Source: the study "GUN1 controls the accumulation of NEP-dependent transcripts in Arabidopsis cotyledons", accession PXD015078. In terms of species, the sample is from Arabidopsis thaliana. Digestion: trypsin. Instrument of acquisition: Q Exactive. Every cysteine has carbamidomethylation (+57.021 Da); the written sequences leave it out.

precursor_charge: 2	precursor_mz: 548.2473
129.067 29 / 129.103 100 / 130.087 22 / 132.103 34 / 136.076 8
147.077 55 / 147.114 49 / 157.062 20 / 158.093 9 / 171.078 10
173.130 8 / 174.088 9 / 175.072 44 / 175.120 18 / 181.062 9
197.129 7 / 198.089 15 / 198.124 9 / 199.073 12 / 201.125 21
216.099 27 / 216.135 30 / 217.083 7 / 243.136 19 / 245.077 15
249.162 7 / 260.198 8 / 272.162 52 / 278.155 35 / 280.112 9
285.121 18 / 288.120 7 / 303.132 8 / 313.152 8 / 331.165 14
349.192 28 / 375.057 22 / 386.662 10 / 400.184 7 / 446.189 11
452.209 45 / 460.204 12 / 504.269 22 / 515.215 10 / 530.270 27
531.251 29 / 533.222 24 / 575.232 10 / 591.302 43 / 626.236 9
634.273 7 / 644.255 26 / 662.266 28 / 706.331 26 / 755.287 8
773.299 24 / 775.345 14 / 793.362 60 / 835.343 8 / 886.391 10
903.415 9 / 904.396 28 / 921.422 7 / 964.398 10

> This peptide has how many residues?
It has 10 residues.

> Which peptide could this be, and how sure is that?
1. SSQSDSKDEL | confident, 99%

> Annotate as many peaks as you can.
| m/z | ion |
|---|---|
| 132.103 | y1 |
| 147.077 | a2 |
| 157.062 | b2-H2O |
| 175.072 | b2 |
| 243.136 | y2-H2O |
| 285.121 | b3-H2O |
| 303.132 | b3 |
| 313.152 | int. DSK-H2O |
| 331.165 | int. DSK |
| 446.189 | int. DSKD |
| 452.209 | y8-H2O^2+ |
| 460.204 | int. SKDE |
| 504.269 | y4 |
| 591.302 | y5 |
| 706.331 | y6 |
| 775.345 | y7-H2O |
| 793.362 | y7 |
| 835.343 | b8 |
| 903.415 | y8-H2O |
| 904.396 | y8-NH3 |
| 921.422 | y8 |
| 964.398 | b9 |